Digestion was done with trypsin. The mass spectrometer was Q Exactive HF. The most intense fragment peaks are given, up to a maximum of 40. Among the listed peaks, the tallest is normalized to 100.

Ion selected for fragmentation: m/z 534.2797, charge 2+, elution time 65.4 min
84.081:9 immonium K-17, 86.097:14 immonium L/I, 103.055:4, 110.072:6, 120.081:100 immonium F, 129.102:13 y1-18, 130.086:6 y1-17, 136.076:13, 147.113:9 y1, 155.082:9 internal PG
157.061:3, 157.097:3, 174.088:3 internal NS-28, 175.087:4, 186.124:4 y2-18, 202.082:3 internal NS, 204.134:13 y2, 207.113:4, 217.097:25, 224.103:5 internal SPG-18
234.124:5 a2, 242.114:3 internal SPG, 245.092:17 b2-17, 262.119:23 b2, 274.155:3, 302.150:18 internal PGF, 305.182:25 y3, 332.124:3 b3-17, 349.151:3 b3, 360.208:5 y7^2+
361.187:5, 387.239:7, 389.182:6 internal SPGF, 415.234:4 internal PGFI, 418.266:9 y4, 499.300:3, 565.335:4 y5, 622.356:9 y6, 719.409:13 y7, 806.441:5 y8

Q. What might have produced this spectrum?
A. FNSPGFITGK
Conf.: secure, 99%

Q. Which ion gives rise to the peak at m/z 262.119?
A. That's b2 at m/z 262.119, in other words the first 2 residues (FN), charge 1+.